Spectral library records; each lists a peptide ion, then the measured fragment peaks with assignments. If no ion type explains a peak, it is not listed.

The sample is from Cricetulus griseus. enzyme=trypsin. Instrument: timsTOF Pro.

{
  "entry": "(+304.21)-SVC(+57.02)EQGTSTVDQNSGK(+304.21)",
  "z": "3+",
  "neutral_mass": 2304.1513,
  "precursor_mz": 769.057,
  "ions": [[451.320, 24, "y1"], [463.324, 22, "a2"], [491.315, 52, "b2"], [508.340, 42, "y2"], [577.361, 7, "y3-H2O"], [595.373, 100, "y3"], [651.348, 78, "b3"], [692.389, 11, "y4-NH3"], [709.416, 92, "y4"], [780.388, 96, "b4"], [820.445, 21, "y5-NH3"], [837.474, 8, "y5"], [880.447, 14, "a5"], [899.419, 5, "y14-NH3(2+)"], [908.452, 74, "b5"], [952.504, 57, "y6"], [965.476, 66, "b6"], [1034.550, 6, "y7-NH3"], [1048.513, 6, "b7-H2O"], [1066.518, 38, "b7"], [1135.539, 20, "b8-H2O"], [1353.664, 5, "b10"]]
}
Conf.: almost certain

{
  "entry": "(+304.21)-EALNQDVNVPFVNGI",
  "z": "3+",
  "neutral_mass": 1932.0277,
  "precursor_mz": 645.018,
  "ions": [[120.082, 34, "immonium F"], [303.168, 8, "y3"], [434.260, 28, "b1"], [505.297, 84, "b2"], [590.375, 8, "a3"], [618.378, 100, "b3"], [715.407, 9, "b4-NH3"], [732.424, 64, "b4"], [860.479, 9, "b5"], [975.509, 42, "b6"], [1074.572, 10, "b7"], [1075.575, 12, "b7+i"]]
}
Conf.: almost certain

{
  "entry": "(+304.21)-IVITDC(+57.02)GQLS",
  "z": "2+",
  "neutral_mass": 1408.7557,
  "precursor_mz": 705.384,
  "ions": [[390.303, 24, "a1"], [418.298, 17, "b1"], [517.368, 100, "b2"], [602.450, 7, "a3"], [630.447, 98, "b3"], [662.253, 6, "y6-NH3"], [731.498, 50, "b4"], [828.512, 16, "b5-H2O"], [846.525, 61, "b5"], [974.453, 7, "y9-H2O"], [988.536, 7, "b6-H2O"], [1063.563, 5, "b7"], [1191.642, 8, "b8"]]
}
Conf.: almost certain

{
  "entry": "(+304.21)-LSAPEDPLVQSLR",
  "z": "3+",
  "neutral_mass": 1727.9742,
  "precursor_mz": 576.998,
  "ions": [[158.093, 22, "y1-NH3"], [324.120, 2, "int. PED-H2O"], [342.131, 15, "int. PED"], [358.208, 5, "y3-NH3"], [375.233, 5, "y3"], [390.305, 16, "a1"], [418.302, 27, "b1"], [477.334, 7, "a2"], [485.279, 2, "y4-H2O"], [486.269, 5, "y4-NH3"], [503.301, 15, "y4"], [505.328, 56, "b2"], [525.300, 3, "int. PLVQS"], [548.372, 27, "a3"], [558.361, 17, "b3-H2O"], [585.334, 3, "y5-NH3"], [602.363, 71, "y5"], [655.415, 2, "b4-H2O"], [673.428, 3, "b4"], [715.446, 37, "y6"], [794.491, 3, "y7-H2O"], [795.471, 10, "y7-NH3"], [802.461, 7, "b5"], [812.497, 100, "y7"], [917.489, 19, "b6"], [1056.566, 4, "y9"]]
}
Conf.: almost certain